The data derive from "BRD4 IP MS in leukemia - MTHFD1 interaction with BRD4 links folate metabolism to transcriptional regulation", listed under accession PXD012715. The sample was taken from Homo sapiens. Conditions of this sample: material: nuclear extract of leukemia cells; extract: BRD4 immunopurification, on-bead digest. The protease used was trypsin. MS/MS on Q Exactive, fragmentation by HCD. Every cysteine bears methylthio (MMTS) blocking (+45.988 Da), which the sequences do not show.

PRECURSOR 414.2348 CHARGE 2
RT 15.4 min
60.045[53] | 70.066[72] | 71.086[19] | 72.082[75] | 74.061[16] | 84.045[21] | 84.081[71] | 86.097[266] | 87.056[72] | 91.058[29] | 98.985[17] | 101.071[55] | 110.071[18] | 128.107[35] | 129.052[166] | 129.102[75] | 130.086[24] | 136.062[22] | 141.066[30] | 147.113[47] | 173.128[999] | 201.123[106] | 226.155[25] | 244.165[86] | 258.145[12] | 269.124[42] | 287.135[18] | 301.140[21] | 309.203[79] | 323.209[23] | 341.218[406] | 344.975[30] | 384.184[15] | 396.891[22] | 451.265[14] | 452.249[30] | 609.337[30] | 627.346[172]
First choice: SLGTQPPK
P(correct): 99%
Other candidates: none found
Modifications: none; Formula: C36H62N10O12; Calculated monoisotopic mass: 826.4549 Da; Explained intensity: 80%; Cleavages seen: 5 of 7; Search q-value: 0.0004; Protein: Nucleolar and coiled-body phosphoprotein 1 (NOLC1, Q14978); Position in protein: 303-310; Protein's organism: Homo sapiens; Observed mass: 826.455 Da
What each peak is: {"147.113": "y_1 +K", "244.165": "y_2 +P", "341.218": "y_3 +P", "627.346": "y_6 +GTQ", "201.123": "b_2 +SL", "258.145": "b_3 +G", "129.102": "y_1-H2O", "130.086": "y_1-NH3", "226.155": "y_2-H2O", "323.209": "y_3-H2O", "451.265": "y_4-H2O", "452.249": "y_4-NH3", "609.337": "y_6-H2O", "60.045": "a_1", "173.128": "a_2", "269.124": "int GTQ-H2O", "287.135": "int GTQ", "70.066": "imm. P", "74.061": "imm. T", "84.045": "imm. Q-NH3", "84.081": "imm. K-NH3", "86.097": "imm. L/I", "101.071": "imm. Q"}